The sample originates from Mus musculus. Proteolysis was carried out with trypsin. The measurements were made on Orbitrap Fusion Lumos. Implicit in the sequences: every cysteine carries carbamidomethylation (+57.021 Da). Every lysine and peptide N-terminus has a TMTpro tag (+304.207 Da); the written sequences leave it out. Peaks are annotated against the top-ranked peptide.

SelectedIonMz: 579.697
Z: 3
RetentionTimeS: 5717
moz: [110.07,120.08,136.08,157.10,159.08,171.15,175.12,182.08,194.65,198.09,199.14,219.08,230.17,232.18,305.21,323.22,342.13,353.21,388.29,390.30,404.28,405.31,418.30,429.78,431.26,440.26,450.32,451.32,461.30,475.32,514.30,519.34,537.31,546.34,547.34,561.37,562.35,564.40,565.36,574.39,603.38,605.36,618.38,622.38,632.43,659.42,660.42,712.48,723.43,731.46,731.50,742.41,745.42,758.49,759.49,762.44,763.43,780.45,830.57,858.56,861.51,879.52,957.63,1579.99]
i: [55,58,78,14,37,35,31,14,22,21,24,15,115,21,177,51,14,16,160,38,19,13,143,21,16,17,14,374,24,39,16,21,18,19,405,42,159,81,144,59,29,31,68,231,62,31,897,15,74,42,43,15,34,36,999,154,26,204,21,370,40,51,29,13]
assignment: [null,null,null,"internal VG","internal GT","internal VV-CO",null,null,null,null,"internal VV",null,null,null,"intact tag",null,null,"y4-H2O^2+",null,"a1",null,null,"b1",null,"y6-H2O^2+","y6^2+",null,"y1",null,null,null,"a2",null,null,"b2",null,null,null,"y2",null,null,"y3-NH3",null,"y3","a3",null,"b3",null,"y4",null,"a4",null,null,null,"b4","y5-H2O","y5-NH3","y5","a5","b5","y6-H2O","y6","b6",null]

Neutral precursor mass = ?
The neutral mass is 1736.069 Da, from (m/z − 1.00728) × 3.

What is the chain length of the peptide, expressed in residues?
The peptide is 11 residues long.

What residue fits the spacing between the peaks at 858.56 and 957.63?
A gap of 99.07 fits valine (V), residue mass 99.07.

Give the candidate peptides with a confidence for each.
IEIVVVGTGNK [very strong, 99%]

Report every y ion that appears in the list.
y1, y2, y3, y4, y5 and y6.

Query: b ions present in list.
b1, b2, b3, b4, b5 and b6.

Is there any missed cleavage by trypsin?
None present.

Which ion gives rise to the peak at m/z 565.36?
The annotation at m/z 565.36 is y2, which stands for the last 2 residues (NK), charge 1+.